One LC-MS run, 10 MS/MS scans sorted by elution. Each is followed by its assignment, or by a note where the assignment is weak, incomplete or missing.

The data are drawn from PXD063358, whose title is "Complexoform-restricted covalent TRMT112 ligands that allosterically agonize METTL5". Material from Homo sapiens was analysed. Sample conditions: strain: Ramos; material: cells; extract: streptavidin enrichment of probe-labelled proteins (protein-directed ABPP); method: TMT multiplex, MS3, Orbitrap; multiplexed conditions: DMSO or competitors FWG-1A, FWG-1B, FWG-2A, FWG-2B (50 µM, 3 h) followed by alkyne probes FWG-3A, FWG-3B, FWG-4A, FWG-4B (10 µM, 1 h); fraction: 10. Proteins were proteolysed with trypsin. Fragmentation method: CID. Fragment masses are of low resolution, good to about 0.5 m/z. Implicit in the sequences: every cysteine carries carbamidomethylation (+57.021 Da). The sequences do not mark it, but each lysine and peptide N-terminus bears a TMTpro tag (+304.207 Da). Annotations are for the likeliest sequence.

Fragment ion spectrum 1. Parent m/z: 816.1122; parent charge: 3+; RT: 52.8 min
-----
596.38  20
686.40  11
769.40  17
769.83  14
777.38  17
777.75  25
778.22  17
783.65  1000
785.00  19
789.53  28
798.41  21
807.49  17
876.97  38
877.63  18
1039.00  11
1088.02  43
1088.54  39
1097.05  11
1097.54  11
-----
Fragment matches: 596.38 y5; 1088.54 b14++; 876.97 b11-H3PO4++; 783.65 p-H3PO4+++
Ranking:
1) KPNIFYSGPAS[Phospho]PARPR [very low]
2) KPNIFYS[Phospho]GPASPARPR [very low]
Observed mass: 2445.315 Da

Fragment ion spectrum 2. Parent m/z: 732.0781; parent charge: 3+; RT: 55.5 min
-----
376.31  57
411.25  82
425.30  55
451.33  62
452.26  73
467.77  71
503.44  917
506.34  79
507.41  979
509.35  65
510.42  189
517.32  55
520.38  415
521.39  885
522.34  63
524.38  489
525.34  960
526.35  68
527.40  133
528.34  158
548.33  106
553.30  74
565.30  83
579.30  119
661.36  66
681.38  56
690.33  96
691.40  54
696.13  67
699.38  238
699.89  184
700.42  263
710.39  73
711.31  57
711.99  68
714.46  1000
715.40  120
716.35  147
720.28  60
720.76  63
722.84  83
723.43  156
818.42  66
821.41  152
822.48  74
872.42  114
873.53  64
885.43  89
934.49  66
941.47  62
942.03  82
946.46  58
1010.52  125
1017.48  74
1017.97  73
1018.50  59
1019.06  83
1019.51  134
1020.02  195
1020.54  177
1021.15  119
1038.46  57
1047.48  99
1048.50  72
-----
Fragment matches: 425.30 y3 +IHR; 553.30 y4 +Q; 690.33 y5 +H; 818.42 y6 +Q; 946.46 y7 +Q; 1047.48 y8 +T; 524.38 y8++; 722.84 y12++; 506.34 b3 +GGS; 821.41 b6 +PFA; 934.49 b7 +I; 517.32 b8++ +V; 885.43 b14++; 942.03 b15++ +I; 1010.52 b16++ +H; 691.40 y5 13C; 822.48 b6 13C; 1048.50 y8 13C
Ranking:
1) GGSPFAIVITQQHQIHR at M+1 [high]
Modifications: only the fixed ones | Observed mass: 2193.212 Da (M+1 peak) | Order taken from the database: G1-S3, P4-F5

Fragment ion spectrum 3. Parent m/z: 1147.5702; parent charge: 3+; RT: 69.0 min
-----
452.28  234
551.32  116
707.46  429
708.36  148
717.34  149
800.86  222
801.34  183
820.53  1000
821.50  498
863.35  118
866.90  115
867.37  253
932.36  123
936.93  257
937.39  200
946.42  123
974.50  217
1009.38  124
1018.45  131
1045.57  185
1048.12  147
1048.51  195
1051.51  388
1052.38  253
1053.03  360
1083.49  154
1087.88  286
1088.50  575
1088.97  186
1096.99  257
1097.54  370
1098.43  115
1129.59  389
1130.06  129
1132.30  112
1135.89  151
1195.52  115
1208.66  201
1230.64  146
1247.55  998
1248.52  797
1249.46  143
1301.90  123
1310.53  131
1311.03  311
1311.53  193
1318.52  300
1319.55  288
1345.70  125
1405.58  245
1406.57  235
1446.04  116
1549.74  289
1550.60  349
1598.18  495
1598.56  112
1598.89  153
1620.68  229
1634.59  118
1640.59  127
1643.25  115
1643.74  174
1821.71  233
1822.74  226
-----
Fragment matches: 863.35 y8; 1051.51 y10 +ST; 1247.55 y12 +PV; 1318.52 y13 +A; 1405.58 y14 +S; 1549.74 y16 +GS; 1620.68 y17 +A; 1821.71 y19 +NS; 1048.12 y22++ +SSV; 1311.03 y26++; 452.28 b1 +F; 551.32 b2 +V; 707.46 b4 +GV; 820.53 b5 +I; 1045.57 b7 +PQ; 1208.66 b8 +Y; 1345.70 b9 +H; 866.90 b13++; 974.50 b16++ +SAG; 1018.45 b17++ +S; 1097.54 b19++ +SA; 1195.52 b21++ +PV; 1598.18 b29++; 946.42 y9-H2O or b15++; 1053.03 b18-H2O++ or b18-NH3++; 708.36 b4 13C; 821.50 b5 13C; 1052.38 y10 13C; 1248.52 y12 13C; 1319.55 y13 13C; 1406.57 y14 13C; 1550.60 y16 13C; 1822.74 y19 13C
Ranking:
1) FVGVIPQYHSSVNSAGSSAPVSTANSTEDAR at M+1 [low]
2) FVGVIPQYHSSVN[Deamidated]SAGSSAPVSTANSTEDAR [low]
Observed mass: 3439.689 Da (M+1 peak)

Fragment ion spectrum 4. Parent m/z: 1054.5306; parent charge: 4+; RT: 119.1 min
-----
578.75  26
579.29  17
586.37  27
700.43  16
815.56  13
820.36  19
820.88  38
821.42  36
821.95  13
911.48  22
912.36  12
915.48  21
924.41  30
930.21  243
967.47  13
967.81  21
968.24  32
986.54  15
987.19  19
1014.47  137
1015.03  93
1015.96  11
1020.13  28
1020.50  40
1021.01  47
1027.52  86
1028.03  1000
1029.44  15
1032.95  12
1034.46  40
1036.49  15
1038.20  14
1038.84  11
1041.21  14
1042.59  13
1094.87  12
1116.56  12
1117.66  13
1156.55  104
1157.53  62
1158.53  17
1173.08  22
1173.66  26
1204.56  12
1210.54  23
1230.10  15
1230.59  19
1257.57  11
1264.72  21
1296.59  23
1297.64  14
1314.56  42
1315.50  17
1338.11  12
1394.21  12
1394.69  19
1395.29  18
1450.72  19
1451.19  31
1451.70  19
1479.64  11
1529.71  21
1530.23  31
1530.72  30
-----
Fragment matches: 586.37 y4; 915.48 y7 +SQN; 1156.55 y10 +PGS; 578.75 y10++; 1314.56 y12 +GT; 1264.72 b9; 1173.08 b18++; 1529.71 b25++; 1530.72 y27-H2O++; 1157.53 y10 13C; 1315.50 y12 13C
Ranking:
1) LVQGISFSQPTCPDHM[Oxidation]LLNSQLLGTPGSSQNPWQR at M+1 [high]
Modifications: oxidation on M16 | Observed mass: 4214.093 Da (M+1 peak) | Order taken from the database: L1-Q9, P10-L18, N19-L23, G24-T25, P26-S28, S29-N31, P32-R35

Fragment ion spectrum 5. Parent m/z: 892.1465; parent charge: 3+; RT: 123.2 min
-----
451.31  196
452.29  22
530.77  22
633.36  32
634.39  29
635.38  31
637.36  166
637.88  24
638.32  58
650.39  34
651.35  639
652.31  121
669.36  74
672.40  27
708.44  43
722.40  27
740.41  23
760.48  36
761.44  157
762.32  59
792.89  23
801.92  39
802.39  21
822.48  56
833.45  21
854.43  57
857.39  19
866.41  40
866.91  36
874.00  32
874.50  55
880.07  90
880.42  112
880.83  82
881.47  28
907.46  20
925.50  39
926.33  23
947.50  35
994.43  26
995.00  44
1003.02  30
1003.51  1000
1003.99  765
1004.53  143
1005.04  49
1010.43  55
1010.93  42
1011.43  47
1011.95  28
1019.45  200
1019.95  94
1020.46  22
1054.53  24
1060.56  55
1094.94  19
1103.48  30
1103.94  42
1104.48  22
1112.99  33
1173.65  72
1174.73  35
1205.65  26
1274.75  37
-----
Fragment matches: 451.31 y1 +K; 669.36 y2 +W[Dioxidation]; 740.41 y3 +A; 854.43 y4 +N; 925.50 y5 +A; 1054.53 y6 +E; 633.36 b3 +INT; 761.44 b4 +Q; 947.50 b5 +W; 1060.56 b6 +L; 1173.65 b7 +L; 1274.75 b8 +T; 760.48 b11++ +SGT; 1003.51 b16++; 651.35 y2-H2O; 722.40 y3-H2O; 907.46 y5-H2O; 452.29 y1 13C; 762.32 b4 13C; 926.33 y5 13C; 1174.73 b7 13C
Ranking:
1) INTQWLLTSGTTEANAW[Dioxidation]K [low]
Observed mass: 2673.418 Da

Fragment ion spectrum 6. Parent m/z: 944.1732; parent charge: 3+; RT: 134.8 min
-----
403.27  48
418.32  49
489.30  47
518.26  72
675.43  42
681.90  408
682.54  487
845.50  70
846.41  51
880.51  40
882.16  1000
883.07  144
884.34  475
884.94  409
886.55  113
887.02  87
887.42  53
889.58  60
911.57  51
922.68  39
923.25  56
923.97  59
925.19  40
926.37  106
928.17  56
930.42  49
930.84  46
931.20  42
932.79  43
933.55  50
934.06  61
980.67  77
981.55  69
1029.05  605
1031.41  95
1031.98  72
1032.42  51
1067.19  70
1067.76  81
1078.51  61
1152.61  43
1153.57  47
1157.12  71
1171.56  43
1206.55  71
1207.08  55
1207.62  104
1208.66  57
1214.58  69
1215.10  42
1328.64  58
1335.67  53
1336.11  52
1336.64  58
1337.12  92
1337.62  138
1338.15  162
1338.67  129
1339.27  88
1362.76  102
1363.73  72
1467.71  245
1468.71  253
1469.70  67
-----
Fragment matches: 403.27 y3 +VER; 518.26 y4 +D; 1362.76 y9; 681.90 y9++; 1206.55 y18++; 418.32 b1 +L; 489.30 b2 +A; 675.43 b3 +W; 845.50 b5 +GL; 1467.71 b10; 1363.73 y9 13C; 1468.71 b10 13C
Ranking:
1) LAWGLCFLSDPISKDDVER at M+1 [moderate]
Observed mass: 2829.498 Da (M+1 peak)

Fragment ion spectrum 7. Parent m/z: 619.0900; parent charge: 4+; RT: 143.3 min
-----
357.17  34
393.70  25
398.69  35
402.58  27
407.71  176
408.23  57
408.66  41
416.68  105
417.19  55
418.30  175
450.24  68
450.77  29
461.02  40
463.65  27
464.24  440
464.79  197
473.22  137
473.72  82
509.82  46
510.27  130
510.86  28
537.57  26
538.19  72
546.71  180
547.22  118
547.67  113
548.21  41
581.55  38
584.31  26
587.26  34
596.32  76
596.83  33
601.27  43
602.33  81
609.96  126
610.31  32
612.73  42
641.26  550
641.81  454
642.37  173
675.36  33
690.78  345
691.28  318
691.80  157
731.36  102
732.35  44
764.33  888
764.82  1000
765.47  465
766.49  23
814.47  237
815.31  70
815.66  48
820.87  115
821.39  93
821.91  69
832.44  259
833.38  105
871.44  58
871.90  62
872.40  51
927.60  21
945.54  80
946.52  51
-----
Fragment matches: 538.19 y4; 675.36 y5 +H; 641.26 y10++; 690.78 y11++ +V; 764.82 y12++ +F; 510.27 y12+++; 820.87 y13++ +I; 871.44 y14++ +T; 418.30 b1 +L; 602.33 b3 +PS; 731.36 b4 +E; 832.44 b5 +T; 945.54 b6 +I; 584.31 b3-H2O; 814.47 b5-H2O; 732.35 b4 13C; 815.31 b5-H2O 13C; 833.38 b5 13C; 946.52 b6 13C
Ranking:
1) LPSETIFVGCEFLHHLLR at M+1 [very high]
Modifications: only the fixed ones | Observed mass: 2472.331 Da (M+1 peak) | Order taken from the database: P2-S3, G9-L13, H15-R18

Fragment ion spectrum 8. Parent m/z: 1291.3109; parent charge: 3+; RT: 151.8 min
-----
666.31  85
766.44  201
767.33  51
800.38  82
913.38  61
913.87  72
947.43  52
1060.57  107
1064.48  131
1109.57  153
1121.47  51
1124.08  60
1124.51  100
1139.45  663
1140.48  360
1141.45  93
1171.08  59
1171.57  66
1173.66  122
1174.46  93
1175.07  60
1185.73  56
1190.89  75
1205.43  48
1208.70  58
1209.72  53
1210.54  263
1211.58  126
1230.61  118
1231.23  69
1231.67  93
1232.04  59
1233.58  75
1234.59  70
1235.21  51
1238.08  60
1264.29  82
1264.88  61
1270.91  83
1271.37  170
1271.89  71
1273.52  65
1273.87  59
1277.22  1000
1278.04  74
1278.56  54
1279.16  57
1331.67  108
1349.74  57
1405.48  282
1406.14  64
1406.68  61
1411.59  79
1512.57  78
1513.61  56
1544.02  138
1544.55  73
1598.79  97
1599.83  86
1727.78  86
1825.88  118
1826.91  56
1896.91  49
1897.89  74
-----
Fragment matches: 666.31 y5; 1139.45 y9; 1210.54 y10 +A; 1411.59 y12 +NS; 1512.57 y13 +T; 766.44 b4; 1598.79 b12; 1825.88 b14 +QV; 1896.91 b15 +A; 1230.61 b20++; 1121.47 y9-H2O; 1235.21 y22-H2O++; 1171.08 b19-H2O++; 1406.14 b24-H2O++; 767.33 b4 13C; 1140.48 y9 13C; 1211.58 y10 13C; 1513.61 y13 13C; 1599.83 b12 13C; 1826.91 b14 13C
Ranking:
1) GQLYPFSLSSDVQVATFTLTNSAPM[Oxidation]TQSFQER at M+1 [moderate]
2) GQ[Deamidated]LYPFSLSSDVQVATFTLTNSAPM[Oxidation]TQSFQER [very low]
Observed mass: 3870.911 Da (M+1 peak)

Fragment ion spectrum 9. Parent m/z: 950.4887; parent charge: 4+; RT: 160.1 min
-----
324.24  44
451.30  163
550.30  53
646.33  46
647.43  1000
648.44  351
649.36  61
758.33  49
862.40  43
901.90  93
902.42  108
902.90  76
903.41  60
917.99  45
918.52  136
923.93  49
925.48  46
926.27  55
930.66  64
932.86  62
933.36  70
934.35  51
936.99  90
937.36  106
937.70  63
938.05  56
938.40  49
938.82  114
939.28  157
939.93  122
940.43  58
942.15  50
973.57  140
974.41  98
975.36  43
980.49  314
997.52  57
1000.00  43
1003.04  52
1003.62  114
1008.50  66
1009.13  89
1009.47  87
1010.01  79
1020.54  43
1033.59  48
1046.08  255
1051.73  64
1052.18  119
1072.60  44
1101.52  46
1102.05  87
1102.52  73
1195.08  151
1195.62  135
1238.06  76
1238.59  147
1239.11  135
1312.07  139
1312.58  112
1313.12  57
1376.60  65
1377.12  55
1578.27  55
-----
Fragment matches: 451.30 y1 +K; 550.30 y2 +V; 647.43 y3 +P; 324.24 y3++; 862.40 y5 +SQ; 918.52 b5; 902.42 b14++; 1102.05 b17++ +VYH; 1195.08 b18++ +W; 1238.59 b19++ +S; 1312.07 b20++ +M[Oxidation]; 973.57 y6-H2O; 648.44 y3 13C; 974.41 y6-H2O 13C
Ranking:
1) WISLNTVALVTDNAVYHWSM[Oxidation]EGESQPVK [high]
Modifications: oxidation on M20 | Observed mass: 3797.926 Da | Order taken from the database: W1-N5, T6-A14, V15-H17, E21-E23, S24-Q25

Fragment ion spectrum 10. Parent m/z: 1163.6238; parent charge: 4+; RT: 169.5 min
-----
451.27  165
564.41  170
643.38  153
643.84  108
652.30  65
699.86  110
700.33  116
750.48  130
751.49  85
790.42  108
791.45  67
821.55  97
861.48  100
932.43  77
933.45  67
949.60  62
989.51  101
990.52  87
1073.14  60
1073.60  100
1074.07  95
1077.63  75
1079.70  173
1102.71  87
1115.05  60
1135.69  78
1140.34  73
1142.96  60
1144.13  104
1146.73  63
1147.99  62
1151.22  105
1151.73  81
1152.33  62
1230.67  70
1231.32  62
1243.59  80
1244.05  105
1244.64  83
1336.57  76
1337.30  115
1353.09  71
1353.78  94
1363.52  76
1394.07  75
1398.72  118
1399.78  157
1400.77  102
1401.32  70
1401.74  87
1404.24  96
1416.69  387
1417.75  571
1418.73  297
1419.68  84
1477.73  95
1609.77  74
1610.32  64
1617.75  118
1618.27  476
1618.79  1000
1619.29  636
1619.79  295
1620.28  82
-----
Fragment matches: 451.27 y1 +K; 564.41 y2 +I; 750.48 y3 +W; 821.55 y4 +A; 949.60 y5 +Q; 1077.63 y7 +GA; 1618.27 y28++; 790.42 b4; 861.48 b5 +A; 989.51 b6 +Q; 1102.71 b7 +L; 652.30 b9++ +NS; 1416.69 b10 +I; 1398.72 b10-H2O; 1399.78 b10-NH3; 791.45 b4 13C; 1400.77 b10-NH3 13C
Ranking:
1) IDAWAQLNSIPGQFTGSTGVQVLTQEQLANTGAQAWIK at M+1 [high]
Modifications: only the fixed ones | Observed mass: 4650.466 Da (M+1 peak) | Order taken from the database: I1-W4, N8-S9, P11-T31, G32-A33